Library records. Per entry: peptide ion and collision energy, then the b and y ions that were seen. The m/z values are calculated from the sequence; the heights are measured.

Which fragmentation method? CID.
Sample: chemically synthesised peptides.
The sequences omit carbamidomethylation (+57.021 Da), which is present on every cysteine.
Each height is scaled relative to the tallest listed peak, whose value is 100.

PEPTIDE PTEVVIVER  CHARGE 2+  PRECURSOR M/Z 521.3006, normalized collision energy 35
(615.382, 100) "y5+"
(843.493, 85) "y7+"
(714.451, 74) "y6+"
(427.219, 44) "b4+"
(516.314, 30) "y4+"
(944.541, 30) "y8+"
(403.230, 29) "y3+"
(328.150, 28) "b3+"
(199.108, 17) "b2+"
(639.371, 12) "b6+"
(304.162, 10) "y2+"
(472.774, 9) "y8++"
(175.119, 6) "y1+"
(526.287, 5) "b5+"
(738.440, 5) "b7+"
(867.482, 4) "b8+"
(422.250, 2) "y7++"

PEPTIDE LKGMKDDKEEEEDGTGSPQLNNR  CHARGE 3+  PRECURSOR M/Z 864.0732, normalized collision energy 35
(741.400, 100) "y6+"
(925.410, 87) "b17++"
(774.348, 73) "b13++"
(1175.017, 67) "y21++"
(1043.523, 51) "y10+"
(885.454, 50) "y8+"
(916.492, 42) "b8+"
(828.432, 27) "y7+"
(716.835, 25) "b12++"
(1158.550, 20) "y11+"
(881.894, 17) "b16++"
(853.383, 16) "b15++"
(959.425, 16) "y17++"
(1094.507, 16) "b20++"
(802.859, 15) "b14++"
(1037.965, 13) "b19++"
(516.289, 12) "y4+"
(652.314, 12) "b11++"
(788.397, 12) "b7+"
(1016.938, 12) "y18++"
(986.501, 11) "y9+"
(1080.986, 11) "y19++"
(1151.529, 10) "b21++"
(1045.535, 9) "b9+"
(371.204, 8) "y6++"
(403.205, 8) "y3+"
(587.792, 7) "b10++"
(901.911, 7) "y16++"
(1287.592, 7) "y12+"
(644.347, 6) "y5+"
(673.370, 6) "b6+"
(837.864, 6) "y15++"
(558.343, 5) "b5+"
(1146.506, 4) "y20++"
(1208.550, 4) "b22++"
(1416.635, 3) "y13+"
(1547.689, 3) "b13+"
(289.162, 2) "y2+"
(430.248, 2) "b4+"
(523.271, 2) "b9++"
(708.821, 2) "y13++"
(773.342, 2) "y14++"
(973.936, 2) "b18++"
(1303.620, 2) "b11+"
(1432.662, 2) "b12+"
(1849.812, 2) "b17+"

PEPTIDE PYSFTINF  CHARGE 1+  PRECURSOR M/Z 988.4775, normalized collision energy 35
(823.398, 100) "b7+"
(709.356, 91) "b6+"
(596.271, 37) "b5+"
(495.224, 18) "b4+"
(641.329, 10) "y5+"
(348.155, 9) "b3+"
(728.361, 9) "y6+"
(494.261, 7) "y4+"
(891.425, 6) "y7+"
(393.213, 3) "y3+"

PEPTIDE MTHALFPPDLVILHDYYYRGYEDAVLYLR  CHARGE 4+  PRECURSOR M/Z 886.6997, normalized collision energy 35
(948.485, 100) "y23+++"
(997.508, 24) "y24+++"
(1048.497, 13) "y16++"
(1105.039, 10) "y17++"
(1058.881, 9) "y26+++"
(845.441, 8) "y20+++"
(1035.202, 8) "y25+++"
(701.344, 6) "b6+"
(922.454, 6) "y14++"
(1161.581, 6) "y18++"
(1373.697, 6) "y22++"
(554.276, 4) "b5+"
(699.334, 4) "y16+++"
(734.456, 4) "y6+"
(979.968, 4) "y15++"
(1422.224, 4) "y23++"
(441.191, 3) "b4+"
(737.029, 3) "y17+++"
(916.134, 3) "y22+++"
(370.154, 2) "b3+"
(611.818, 2) "b11++"
(807.746, 2) "y19+++"
(840.923, 2) "y13++"
(849.483, 2) "y7+"
(850.945, 2) "b15++"
(937.448, 2) "b23+++"
(961.127, 2) "b24+++"
(1010.476, 2) "b9+"
(1123.560, 2) "b10+"
(562.284, 1) "b10++"
(668.360, 1) "b12++"
(759.391, 1) "y12++"
(774.723, 1) "y18+++"
(793.432, 1) "b14++"
(994.149, 1) "b25+++"
(1014.008, 1) "b17++"
(1086.199, 1) "b27+++"
(1267.658, 1) "y20++"

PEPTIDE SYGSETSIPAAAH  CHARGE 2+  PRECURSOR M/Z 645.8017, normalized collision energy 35
(466.241, 100) "y5+"
(767.405, 31) "y8+"
(1040.501, 23) "y11+"
(666.357, 22) "y7+"
(825.362, 19) "b8+"
(579.325, 18) "y6+"
(896.447, 13) "y9+"
(524.199, 8) "b5+"
(625.246, 6) "b6+"
(251.103, 5) "b2+"
(712.278, 5) "b7+"
(983.479, 5) "y10+"
(520.754, 4) "y11++"
(395.156, 3) "b4+"
(602.286, 3) "y12++"
(298.151, 2) "y3+"
(308.124, 2) "b3+"
(369.188, 2) "y4+"
(1135.527, 2) "b12+"
(227.114, 1) "y2+"
(1064.490, 1) "b11+"

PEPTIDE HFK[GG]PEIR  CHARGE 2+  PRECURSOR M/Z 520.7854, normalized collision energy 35
(288.203, 100) "y2+"
(756.436, 78) "y5+"
(753.368, 66) "b5+"
(514.298, 58) "y4+"
(285.135, 43) "b2+"
(452.256, 37) "y6++"
(903.505, 34) "y6+"
(175.119, 10) "y1+"
(527.273, 9) "b3+"
(866.452, 6) "b6+"
(433.730, 4) "b6++"
(257.653, 3) "y4++"
(378.722, 3) "y5++"
(417.246, 3) "y3+"
(377.188, 1) "b5++"
(624.325, 1) "b4+"

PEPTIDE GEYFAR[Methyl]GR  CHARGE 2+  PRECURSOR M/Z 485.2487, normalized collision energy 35
(392.217, 100) "y6++"
(456.738, 11) "y7++"
(232.140, 6) "y2+"
(350.135, 6) "b3+"
(187.071, 4) "b2+"
(795.378, 4) "b7+"
(175.119, 3) "y1+"
(310.685, 3) "y5++"
(473.294, 3) "y4+"
(620.363, 3) "y5+"
(738.357, 3) "b6+"
(568.240, 1) "b5+"

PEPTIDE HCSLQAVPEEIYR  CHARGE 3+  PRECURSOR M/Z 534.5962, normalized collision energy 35
(398.692, 100) "b7++"
(806.404, 97) "y6+"
(403.706, 61) "y6++"
(697.309, 37) "b6+"
(796.377, 30) "b7+"
(349.158, 27) "b6++"
(385.129, 13) "b3+"
(626.271, 5) "b5+"
(632.803, 4) "b11++"
(313.639, 3) "b5++"
(453.240, 3) "y7++"
(498.213, 2) "b4+"
(580.309, 2) "y4+"
(338.182, 1) "y2+"
(447.219, 1) "b8++"
(488.759, 1) "y8++"
(709.352, 1) "y5+"
(714.335, 1) "b12++"

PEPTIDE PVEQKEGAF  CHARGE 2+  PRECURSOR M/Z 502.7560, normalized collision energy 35
(808.384, 100) "y7+"
(197.128, 31) "b2+"
(679.341, 20) "y6+"
(454.230, 17) "b4+"
(551.282, 16) "y5+"
(907.452, 15) "y8+"
(326.171, 14) "b3+"
(420.217, 14) "b8++"
(839.426, 13) "b8+"
(166.086, 8) "y1+"
(582.325, 5) "b5+"
(711.367, 5) "b6+"
(237.123, 3) "y2+"
(423.187, 3) "y4+"
(768.389, 3) "b7+"
(356.187, 2) "b6++"
(384.698, 2) "b7++"

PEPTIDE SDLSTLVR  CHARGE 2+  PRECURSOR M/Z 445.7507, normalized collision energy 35
(575.351, 100) "y5+"
(688.435, 72) "y6+"
(488.319, 52) "y4+"
(316.150, 35) "b3+"
(203.066, 27) "b2+"
(274.187, 19) "y2+"
(387.271, 19) "y3+"
(403.182, 17) "b4+"
(175.119, 16) "y1+"
(344.721, 16) "y6++"
(716.383, 10) "b7+"
(617.314, 9) "b6+"
(288.179, 5) "y5++"
(504.230, 4) "b5+"
(244.663, 1) "y4++"
(402.235, 1) "y7++"
(803.462, 1) "y7+"

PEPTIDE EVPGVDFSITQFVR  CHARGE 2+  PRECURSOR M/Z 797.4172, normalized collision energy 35
(683.362, 100) "y12++"
(1112.573, 6) "y9+"
(650.362, 4) "y5+"
(997.547, 4) "y8+"
(850.478, 3) "y7+"
(1365.716, 2) "y12+"
(421.256, 1) "y3+"
(549.314, 1) "y4+"
(763.446, 1) "y6+"

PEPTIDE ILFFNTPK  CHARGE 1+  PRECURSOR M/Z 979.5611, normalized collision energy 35
(753.393, 100) "y6+"
(606.325, 62) "y5+"
(736.403, 61) "b6+"
(345.213, 34) "y3+"
(459.256, 32) "y4+"
(374.244, 19) "b3+"
(635.355, 13) "b5+"
(521.312, 12) "b4+"
(866.477, 10) "y7+"
(833.456, 9) "b7+"

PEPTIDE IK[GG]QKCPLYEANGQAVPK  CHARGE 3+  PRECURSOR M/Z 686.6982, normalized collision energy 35
(907.965, 100) "b15++"
(357.201, 30) "y7++"
(573.310, 26) "b8++"
(713.394, 24) "y7+"
(637.832, 23) "b9++"
(784.431, 22) "y8+"
(913.474, 21) "y9+"
(244.166, 17) "y2+"
(599.351, 17) "y6+"
(730.372, 17) "b11++"
(491.779, 15) "b7++"
(643.841, 15) "y12++"
(858.430, 15) "b14++"
(673.350, 14) "b10++"
(772.413, 12) "b5+"
(1076.537, 12) "y10+"
(723.856, 11) "y13++"
(822.912, 7) "b13++"
(982.550, 7) "b7+"
(484.288, 6) "b3+"
(538.772, 6) "y10++"
(612.383, 6) "b4+"
(343.234, 5) "y3+"
(595.314, 5) "y11++"
(758.882, 5) "b12++"
(973.002, 5) "y16++"
(386.710, 4) "b5++"
(414.271, 4) "y4+"
(542.330, 4) "y5+"
(956.491, 4) "b16++"
(242.648, 3) "b3++"
(300.179, 3) "y6++"
(787.903, 3) "y14++"
(851.933, 3) "y15++"
(435.237, 2) "b6++"
(869.466, 2) "b6+"
(1145.614, 2) "b8+"
(1286.674, 2) "y12+"
(356.229, 1) "b2+"
(457.241, 1) "y9++"
(1189.621, 1) "y11+"

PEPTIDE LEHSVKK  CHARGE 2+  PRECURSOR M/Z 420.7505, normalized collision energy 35
(598.367, 100) "y5+"
(299.687, 96) "y5++"
(566.293, 48) "b5+"
(461.308, 41) "y4+"
(243.134, 35) "b2+"
(380.193, 32) "b3+"
(694.388, 31) "b6+"
(147.113, 26) "y1+"
(364.208, 17) "y6++"
(374.276, 10) "y3+"
(467.225, 10) "b4+"
(727.410, 9) "y6+"
(275.208, 8) "y2+"
(347.698, 7) "b6++"